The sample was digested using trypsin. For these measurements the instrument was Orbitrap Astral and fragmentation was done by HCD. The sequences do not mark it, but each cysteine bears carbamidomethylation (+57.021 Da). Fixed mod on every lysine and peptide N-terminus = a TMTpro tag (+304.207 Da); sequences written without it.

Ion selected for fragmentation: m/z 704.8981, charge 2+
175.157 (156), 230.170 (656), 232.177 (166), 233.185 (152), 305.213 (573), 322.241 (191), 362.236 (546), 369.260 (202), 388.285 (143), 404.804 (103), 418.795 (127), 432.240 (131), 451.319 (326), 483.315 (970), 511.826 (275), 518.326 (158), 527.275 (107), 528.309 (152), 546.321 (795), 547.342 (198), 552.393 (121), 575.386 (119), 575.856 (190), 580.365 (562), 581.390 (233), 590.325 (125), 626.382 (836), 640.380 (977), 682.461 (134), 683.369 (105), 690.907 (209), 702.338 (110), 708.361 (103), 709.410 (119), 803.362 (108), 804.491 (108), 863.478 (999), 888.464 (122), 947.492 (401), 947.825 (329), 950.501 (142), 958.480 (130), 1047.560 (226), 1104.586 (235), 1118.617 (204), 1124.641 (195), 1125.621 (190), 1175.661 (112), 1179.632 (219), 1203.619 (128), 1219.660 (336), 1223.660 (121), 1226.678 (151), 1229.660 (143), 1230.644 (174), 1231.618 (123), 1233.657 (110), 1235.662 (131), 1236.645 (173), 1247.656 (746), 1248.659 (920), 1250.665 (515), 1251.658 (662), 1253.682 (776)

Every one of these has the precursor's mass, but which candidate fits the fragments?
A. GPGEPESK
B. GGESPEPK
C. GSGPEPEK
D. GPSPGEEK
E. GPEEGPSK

The answer is GPSPGEEK, option D.

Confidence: firm, 99%
Peak assignments:
m/z 863.478: y5
m/z 546.321: b3
m/z 305.213: tag ion
m/z 580.365: y2
m/z 362.236: b1
m/z 451.319: y1
m/z 1047.560: y7
m/z 518.326: a3
m/z 528.309: b3-H2O
m/z 950.501: y6
m/z 432.240: y5(2+)
m/z 958.480: b7
m/z 709.410: y3